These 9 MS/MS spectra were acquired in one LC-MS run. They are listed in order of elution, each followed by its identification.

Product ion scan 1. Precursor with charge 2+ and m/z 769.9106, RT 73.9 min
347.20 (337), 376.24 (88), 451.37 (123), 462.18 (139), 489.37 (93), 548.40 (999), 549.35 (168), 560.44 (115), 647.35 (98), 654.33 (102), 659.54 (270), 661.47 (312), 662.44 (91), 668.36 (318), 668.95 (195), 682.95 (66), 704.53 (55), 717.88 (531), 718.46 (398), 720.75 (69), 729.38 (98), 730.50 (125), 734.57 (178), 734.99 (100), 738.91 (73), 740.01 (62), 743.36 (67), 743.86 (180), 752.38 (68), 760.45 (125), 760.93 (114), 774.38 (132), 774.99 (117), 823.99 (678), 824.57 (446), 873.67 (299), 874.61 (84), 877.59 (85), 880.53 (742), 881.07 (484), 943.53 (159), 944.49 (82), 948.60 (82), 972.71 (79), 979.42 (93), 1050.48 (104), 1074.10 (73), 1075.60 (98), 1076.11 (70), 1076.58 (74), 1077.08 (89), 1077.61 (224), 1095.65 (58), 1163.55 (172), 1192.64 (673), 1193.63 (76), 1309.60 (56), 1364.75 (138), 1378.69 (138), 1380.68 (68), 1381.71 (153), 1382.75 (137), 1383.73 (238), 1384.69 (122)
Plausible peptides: {"[TMTpro]-ALAVAFAEN[Deamidated]GDR": 0.99}
Formula: C61[13C]7H108N16[15N]2O22 | Theoretical neutral mass: 1537.8061 Da | Precursor error: +0.3 ppm
Interpreted peaks: y_3 (347.20), y_4 (462.18), y_8 (880.53), y_9 (979.42), y_10 (1050.48), y_11 (1163.55), b_1 (376.24), b_2 (489.37), b_3 (560.44), b_4 (659.54), b_5 (730.50), b_6 (877.59), b_7 (948.60), b_8 (1077.61), b_9 (1192.64), b_11 (1364.75), parent-H2O++ (760.93), b_9 iso1 (1193.63)

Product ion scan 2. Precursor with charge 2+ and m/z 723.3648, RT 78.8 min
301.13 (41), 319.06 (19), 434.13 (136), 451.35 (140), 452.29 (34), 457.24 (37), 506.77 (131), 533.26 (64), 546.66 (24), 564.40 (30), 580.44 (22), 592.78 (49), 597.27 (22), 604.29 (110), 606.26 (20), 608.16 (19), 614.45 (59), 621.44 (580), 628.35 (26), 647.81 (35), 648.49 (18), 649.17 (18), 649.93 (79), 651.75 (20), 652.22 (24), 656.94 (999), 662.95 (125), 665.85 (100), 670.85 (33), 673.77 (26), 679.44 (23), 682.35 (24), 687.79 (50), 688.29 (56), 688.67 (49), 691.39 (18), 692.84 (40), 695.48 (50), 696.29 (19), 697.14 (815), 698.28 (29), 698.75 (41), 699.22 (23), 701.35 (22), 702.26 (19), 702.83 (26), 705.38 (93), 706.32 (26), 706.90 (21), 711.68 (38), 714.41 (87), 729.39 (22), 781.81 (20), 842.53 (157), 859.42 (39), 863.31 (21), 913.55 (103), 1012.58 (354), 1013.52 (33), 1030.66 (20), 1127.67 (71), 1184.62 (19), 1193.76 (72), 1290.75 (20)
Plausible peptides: {"[TMTpro]-GYGFIAVDGGAD": 0.99}
Formula: C59[13C]7H97N13[15N]2O21 | Theoretical neutral mass: 1444.7159 Da | Precursor error: -0.6 ppm
Interpreted peaks: y_4 (319.06), y_5 (434.13), y_6 (533.26), y_7 (604.29), b_4 (729.39), b_5 (842.53), b_6 (913.55), b_7 (1012.58), b_8 (1127.67), b_9 (1184.62), y_4-H2O (301.13), b_3-H2O (564.40), a_4 (701.35), parent-H2O++ (714.41), b_7 iso1 (1013.52)

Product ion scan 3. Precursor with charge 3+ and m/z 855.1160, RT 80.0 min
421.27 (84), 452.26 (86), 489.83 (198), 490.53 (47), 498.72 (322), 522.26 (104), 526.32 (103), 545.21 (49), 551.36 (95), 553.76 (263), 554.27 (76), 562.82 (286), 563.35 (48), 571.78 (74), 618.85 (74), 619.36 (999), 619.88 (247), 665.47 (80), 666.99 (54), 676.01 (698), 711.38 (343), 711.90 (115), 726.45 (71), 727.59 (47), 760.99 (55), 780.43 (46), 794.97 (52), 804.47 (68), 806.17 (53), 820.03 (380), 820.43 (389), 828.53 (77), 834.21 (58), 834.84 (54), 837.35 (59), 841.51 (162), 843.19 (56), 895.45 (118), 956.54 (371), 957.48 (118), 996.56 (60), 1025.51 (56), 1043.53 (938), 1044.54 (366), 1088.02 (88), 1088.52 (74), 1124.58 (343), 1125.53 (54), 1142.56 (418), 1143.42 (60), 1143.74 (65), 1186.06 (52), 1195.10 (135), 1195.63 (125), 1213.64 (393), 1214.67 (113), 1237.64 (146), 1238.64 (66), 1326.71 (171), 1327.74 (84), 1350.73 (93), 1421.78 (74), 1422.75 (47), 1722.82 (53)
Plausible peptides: {"[TMTpro]-FVNDDTQLLAVSN[Deamidated]DSIHTLR": 0.99}
Formula: C105[13C]7H180N28[15N]2O38 | Theoretical neutral mass: 2562.3250 Da | Precursor error: +0.4 ppm
Interpreted peaks: y_4 (526.32), y_6 (726.45), y_7 (841.51), y_7++ (421.27), y_8 (956.54), y_9 (1043.53), y_9++ (522.26), y_10 (1142.56), y_10++ (571.78), y_11 (1213.64), y_12 (1326.71), y_15++ (834.84), b_1 (452.26), b_2 (551.36), b_3 (665.47), b_4 (780.43), b_5 (895.45), b_6 (996.56), b_6++ (498.72), b_7 (1124.58), b_8 (1237.64), b_8++ (619.36), b_9 (1350.73), b_9++ (676.01), b_10 (1421.78), b_10++ (711.38), b_11++ (760.99), b_12++ (804.47), b_13 (1722.82), b_17++ (1088.02), b_19++ (1195.10), y_9-H2O (1025.51), y_10-H2O++ or b_7++ (562.82), y_8 iso1 (957.48), y_9 iso1 (1044.54), y_10 iso1 (1143.42), y_11 iso1 (1214.67), b_8 iso1 (1238.64), y_12 iso1 (1327.74)

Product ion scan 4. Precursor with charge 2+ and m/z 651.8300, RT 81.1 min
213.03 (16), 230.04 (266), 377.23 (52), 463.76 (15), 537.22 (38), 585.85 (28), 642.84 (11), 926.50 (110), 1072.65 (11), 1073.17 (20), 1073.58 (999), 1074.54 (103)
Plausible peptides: {"[TMTpro]-TLEDYFPN": 0.85}
Formula: C54[13C]7H88N10[15N]2O19 | Theoretical neutral mass: 1301.6464 Da | Precursor error: -0.7 ppm
Interpreted peaks: y_2 (230.04), y_3 (377.23), b_5 (926.50), b_6 (1073.58), b_7++ (585.85), b_6 iso1 (1074.54)

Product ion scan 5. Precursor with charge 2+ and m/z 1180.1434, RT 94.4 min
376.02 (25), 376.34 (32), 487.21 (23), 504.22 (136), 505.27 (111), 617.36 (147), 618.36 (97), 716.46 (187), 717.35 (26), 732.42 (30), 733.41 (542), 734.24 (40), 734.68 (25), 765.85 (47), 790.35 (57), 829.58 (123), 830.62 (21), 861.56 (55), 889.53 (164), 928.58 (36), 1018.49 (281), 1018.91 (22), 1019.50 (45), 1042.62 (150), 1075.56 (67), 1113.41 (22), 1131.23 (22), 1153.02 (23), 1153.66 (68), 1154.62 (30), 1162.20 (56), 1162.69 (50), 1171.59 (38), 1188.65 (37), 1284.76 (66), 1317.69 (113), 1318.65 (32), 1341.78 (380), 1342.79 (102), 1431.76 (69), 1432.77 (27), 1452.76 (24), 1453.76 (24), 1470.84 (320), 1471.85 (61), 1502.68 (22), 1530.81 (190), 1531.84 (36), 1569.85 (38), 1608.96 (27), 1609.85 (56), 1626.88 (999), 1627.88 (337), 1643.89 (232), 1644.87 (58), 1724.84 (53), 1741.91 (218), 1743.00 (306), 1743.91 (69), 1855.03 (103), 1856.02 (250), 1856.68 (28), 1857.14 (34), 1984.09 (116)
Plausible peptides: {"[TMTpro]-AEIDGVEGLENVIVIGASNR": 0.99}
Formula: C95[13C]7H172N26[15N]2O35 | Theoretical neutral mass: 2358.2715 Da | Precursor error: +0.3 ppm
Interpreted peaks: y_5 (504.22), y_6 (617.36), y_7 (716.46), y_8 (829.58), y_9 (928.58), y_10 (1042.62), y_12 (1284.76), y_13 (1341.78), y_14 (1470.84), y_15 (1569.85), y_16 (1626.88), y_17 (1741.91), y_18 (1855.03), b_2 (505.27), b_3 (618.36), b_4 (733.41), b_5 (790.35), b_6 (889.53), b_7 (1018.49), b_8 (1075.56), b_9 (1188.65), b_10 (1317.69), b_11 (1431.76), b_12 (1530.81), b_13 (1643.89), b_14 (1743.00), b_15 (1856.02), y_11-H2O (1153.66), y_14-H2O (1452.76), y_16-H2O (1608.96), y_16-NH3 (1609.85), a_6 (861.56), y_19 or b_17 (1984.09), y_7 iso1 (717.35), b_4 iso1 (734.24), y_8 iso1 (830.62), b_10 iso1 (1318.65), y_13 iso1 (1342.79), b_11 iso1 (1432.77), y_14 iso1 (1471.85), b_12 iso1 (1531.84), y_16 iso1 (1627.88), b_13 iso1 (1644.87), b_14 iso1 (1743.91)

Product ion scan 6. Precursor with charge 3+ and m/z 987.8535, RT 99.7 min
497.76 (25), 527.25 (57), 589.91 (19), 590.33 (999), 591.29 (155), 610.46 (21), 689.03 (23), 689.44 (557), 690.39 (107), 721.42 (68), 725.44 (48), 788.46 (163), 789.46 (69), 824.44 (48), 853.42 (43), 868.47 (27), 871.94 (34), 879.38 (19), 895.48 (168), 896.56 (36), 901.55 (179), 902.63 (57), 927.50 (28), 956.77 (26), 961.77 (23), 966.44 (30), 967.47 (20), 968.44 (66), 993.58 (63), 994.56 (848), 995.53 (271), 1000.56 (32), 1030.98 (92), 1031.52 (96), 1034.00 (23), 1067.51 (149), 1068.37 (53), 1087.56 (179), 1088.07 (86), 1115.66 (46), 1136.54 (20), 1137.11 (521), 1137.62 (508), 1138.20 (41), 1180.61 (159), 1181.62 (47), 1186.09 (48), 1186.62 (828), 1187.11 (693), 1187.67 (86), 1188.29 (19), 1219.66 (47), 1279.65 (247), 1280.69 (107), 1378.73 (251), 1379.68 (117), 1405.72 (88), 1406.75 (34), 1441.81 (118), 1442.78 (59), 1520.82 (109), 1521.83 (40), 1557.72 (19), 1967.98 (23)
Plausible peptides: {"[TMTpro]-FGTDVAVPGAWDPSAADVIVVPGGGFR": 0.99}
Formula: C130[13C]7H206N32[15N]2O39 | Theoretical neutral mass: 2960.5357 Da | Precursor error: +1.0 ppm
Interpreted peaks: y_6 (590.33), y_7 (689.44), y_8 (788.46), y_9 (901.55), y_10 (1000.56), y_11 (1115.66), y_15 (1441.81), y_15++ (721.42), y_17++ (871.94), y_20 (1967.98), y_21++ (1034.00), b_3 (610.46), b_4 (725.44), b_5 (824.44), b_6 (895.48), b_7 (994.56), b_7++ (497.76), b_10 (1219.66), b_11 (1405.72), b_12 (1520.82), b_14++ (853.42), b_18++ (1030.98), b_19++ (1087.56), b_20++ (1137.11), b_21++ (1187.11), y_6 iso1 (591.29), y_7 iso1 (690.39), y_8 iso1 (789.46), b_6 iso1 (896.56), y_9 iso1 (902.63), b_7 iso1 (995.53), b_11 iso1 (1406.75), y_15 iso1 (1442.78), b_12 iso1 (1521.83)

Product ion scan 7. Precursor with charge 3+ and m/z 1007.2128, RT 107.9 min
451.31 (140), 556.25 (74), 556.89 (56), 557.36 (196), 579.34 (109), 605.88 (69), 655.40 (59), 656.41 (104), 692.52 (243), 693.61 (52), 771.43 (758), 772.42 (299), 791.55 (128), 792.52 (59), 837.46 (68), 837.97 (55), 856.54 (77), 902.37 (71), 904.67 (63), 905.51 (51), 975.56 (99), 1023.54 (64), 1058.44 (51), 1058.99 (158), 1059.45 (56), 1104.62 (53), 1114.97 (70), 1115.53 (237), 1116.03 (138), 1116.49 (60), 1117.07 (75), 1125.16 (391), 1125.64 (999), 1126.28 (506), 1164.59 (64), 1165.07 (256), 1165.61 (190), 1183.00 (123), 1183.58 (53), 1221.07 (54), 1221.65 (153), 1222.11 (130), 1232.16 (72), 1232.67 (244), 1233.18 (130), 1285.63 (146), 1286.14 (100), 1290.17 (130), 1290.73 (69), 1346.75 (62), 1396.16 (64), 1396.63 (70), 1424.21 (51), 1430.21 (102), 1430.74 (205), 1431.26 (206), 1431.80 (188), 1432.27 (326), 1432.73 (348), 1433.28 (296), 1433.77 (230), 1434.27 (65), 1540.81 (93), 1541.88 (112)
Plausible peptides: {"[TMTpro]-HDVDPNEVVAVGDEIEALVLQK[TMTpro] + a sodium ion in place of a proton (+21.982 Da) (site open)": 0.90}
Interpreted peaks: y_1 (451.31), y_2 (579.34), y_3 (692.52), y_4 (791.55), y_5 (904.67), y_6 (975.56), y_7 (1104.62), y_9 (1346.75), y_11 (1540.81), y_18++ (1125.16), y_19++ (1183.00), y_20++ (1232.16), y_21++ (1290.17), b_2 (557.36), b_3 (656.41), b_7++ (556.25), b_8++ (605.88), b_9++ (655.40), b_13++ (837.46), b_17++ (1058.99), b_18++ (1115.53), b_19++ (1165.07), b_20++ (1221.07), b_21++ (1285.63), y_3 iso1 (693.61), y_4 iso1 (792.52)

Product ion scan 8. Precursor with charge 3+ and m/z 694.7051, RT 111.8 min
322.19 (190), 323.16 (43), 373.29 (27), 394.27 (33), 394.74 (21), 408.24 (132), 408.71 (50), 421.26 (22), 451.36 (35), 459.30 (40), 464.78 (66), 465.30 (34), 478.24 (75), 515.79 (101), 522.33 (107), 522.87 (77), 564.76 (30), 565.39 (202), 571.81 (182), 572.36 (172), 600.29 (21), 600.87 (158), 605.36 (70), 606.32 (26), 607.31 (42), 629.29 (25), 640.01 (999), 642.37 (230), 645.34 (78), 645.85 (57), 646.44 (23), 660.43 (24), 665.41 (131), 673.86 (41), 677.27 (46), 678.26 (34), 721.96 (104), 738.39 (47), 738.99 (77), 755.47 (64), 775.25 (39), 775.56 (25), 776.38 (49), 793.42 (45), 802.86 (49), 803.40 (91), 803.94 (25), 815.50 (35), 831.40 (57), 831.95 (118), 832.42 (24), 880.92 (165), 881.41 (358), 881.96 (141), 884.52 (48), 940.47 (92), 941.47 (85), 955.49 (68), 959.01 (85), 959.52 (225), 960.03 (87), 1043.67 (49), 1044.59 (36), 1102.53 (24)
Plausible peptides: {"[TMTpro]-WNPILDVFDAEGVRF": 0.90}
Formula: C92[13C]7H145N21[15N]2O26 | Theoretical neutral mass: 2081.0907 Da | Precursor error: +1.3 ppm
Interpreted peaks: y_2 (322.19), y_3 (421.26), y_4 (478.24), y_5 (607.31), y_7 (793.42), y_8 (940.47), b_2 (605.36), b_4 (815.50), b_4++ (408.24), b_6 (1043.67), b_6++ (522.33), b_7++ (571.81), b_11++ (803.40), b_13++ (881.41), b_14++ (959.01), y_6-H2O (660.43), b_2 iso1 (606.32), b_6 iso1 (1044.59)

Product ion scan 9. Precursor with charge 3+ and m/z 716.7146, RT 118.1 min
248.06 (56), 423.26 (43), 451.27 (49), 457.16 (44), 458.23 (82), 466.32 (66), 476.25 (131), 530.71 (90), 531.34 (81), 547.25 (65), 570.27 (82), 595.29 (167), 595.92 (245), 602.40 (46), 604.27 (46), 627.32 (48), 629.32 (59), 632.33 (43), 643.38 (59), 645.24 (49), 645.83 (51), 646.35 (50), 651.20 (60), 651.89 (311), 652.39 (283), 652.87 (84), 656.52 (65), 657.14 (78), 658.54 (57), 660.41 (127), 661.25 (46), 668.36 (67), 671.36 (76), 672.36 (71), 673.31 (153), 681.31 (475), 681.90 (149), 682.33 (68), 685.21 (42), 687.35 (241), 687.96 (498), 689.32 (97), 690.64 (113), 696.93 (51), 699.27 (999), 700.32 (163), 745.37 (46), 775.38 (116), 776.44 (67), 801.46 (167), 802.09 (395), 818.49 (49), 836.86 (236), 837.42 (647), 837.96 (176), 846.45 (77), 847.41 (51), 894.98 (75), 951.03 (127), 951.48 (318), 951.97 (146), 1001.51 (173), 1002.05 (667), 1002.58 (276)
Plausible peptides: {"[TMTpro]-DLVDALEELADLADLTGA": 0.90}
Formula: C87[13C]7H155N19[15N]2O35 | Theoretical neutral mass: 2147.1170 Da | Precursor error: +2.3 ppm
Interpreted peaks: y_3 (248.06), y_5 (476.25), y_6 (547.25), y_7 (660.41), y_8 (775.38), y_9 (846.45), b_3 (632.33), b_5 (818.49), b_9++ (651.89), b_10++ (687.35), b_12++ (801.46), b_13++ (837.42), b_15++ (951.48), b_16++ (1001.51), y_5-H2O (458.23), y_7 iso1 (661.25), y_8 iso1 (776.44), y_9 iso1 (847.41)

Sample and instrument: The sample was taken from Streptomyces formicae. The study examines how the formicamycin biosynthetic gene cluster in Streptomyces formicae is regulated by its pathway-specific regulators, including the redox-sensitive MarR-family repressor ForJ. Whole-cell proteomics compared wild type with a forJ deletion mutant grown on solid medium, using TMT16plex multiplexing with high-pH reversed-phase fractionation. The sample: material: whole-cell biomass; medium: SFM agar; time: 5 days growth. Digestion protease: trypsin. Fragmentation was carried out by CID, with Orbitrap Eclipse as the instrument. Fragments were measured at unit resolution, so match them within 0.5 m/z.